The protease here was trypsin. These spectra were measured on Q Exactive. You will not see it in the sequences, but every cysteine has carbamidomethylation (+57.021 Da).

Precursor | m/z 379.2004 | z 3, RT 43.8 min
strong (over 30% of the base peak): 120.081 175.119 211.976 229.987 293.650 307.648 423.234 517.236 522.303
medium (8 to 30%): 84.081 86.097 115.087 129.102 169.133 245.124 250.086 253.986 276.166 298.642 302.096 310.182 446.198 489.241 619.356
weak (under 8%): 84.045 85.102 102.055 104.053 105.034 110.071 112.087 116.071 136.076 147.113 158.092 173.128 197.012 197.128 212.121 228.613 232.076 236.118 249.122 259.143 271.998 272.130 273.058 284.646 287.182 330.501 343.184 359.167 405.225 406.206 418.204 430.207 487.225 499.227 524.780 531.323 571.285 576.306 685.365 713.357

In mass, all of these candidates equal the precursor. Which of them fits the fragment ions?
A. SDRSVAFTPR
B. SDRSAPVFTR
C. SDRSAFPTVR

B fits best. Compare the matched b and y ions: 4 for A, 13 for B and 7 for C.

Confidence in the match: 0.99
Fragment ions: y1 (175.119); y2 (276.166); y3 (423.234); y3(2+) (212.121); y4 (522.303); y5 (619.356); y5(2+) (310.182); y9(2+) (524.780); b3 (359.167); b4 (446.198); b5 (517.236); b6(2+) (307.648); b7 (713.357); y1-NH3 (158.092); y2-NH3 (259.143); y3-H2O (405.225); y3-NH3 (406.206); b5-H2O (499.227); b6-H2O(2+) (298.642); a4 (418.204); a5 (489.241); a7 (685.365); PV-CO internal (169.133); PV internal (197.128); FT internal (249.122); DRSA internal (430.207); Imm-R-NH3 (112.087); Imm-F (120.081)